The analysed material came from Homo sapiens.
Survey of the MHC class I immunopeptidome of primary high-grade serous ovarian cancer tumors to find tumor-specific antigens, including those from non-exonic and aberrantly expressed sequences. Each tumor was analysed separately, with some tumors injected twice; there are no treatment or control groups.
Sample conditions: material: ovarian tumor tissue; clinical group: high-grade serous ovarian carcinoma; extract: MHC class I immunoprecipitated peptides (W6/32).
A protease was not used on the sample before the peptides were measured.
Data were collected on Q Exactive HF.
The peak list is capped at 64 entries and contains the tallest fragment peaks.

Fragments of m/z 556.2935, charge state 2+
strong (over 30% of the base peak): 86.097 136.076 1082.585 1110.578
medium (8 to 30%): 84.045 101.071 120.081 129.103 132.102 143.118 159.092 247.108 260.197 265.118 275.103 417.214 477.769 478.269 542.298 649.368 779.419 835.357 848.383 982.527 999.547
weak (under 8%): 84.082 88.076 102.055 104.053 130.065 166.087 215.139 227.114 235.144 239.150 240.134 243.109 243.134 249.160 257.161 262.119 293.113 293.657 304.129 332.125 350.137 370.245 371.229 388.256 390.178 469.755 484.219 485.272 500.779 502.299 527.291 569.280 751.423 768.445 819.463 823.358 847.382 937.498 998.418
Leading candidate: EYGIFNQKI (prob. 0.99)
Modifications: none | Formula: C52H78N12O15 | Monoisotopic mass: 1110.5710 Da | Error: +1.3 ppm | Backbone bonds with an ion: 7 of 8 | From protein: Glycogen phosphorylase, liver form (PYGL, P06737) | Observed mass: 1110.572 Da | Order not fixed by the main ion series: E1-Y2
Assignments:
132.102 y1
260.197 y2
388.256 y3
502.299 y4
649.368 y5
293.113 b2
350.137 b3
370.245 y3-H2O
371.229 y3-NH3
485.272 y4-NH3
275.103 b2-H2O
332.125 b3-H2O
835.357 b7-NH3
102.055 a1
265.118 a2
390.178 int. FNQ
84.045 imm(E-H2O)
84.082 imm(K-NH3)
86.097 imm(L/I)
101.071 imm(Q)
120.081 imm(F)
136.076 imm(Y)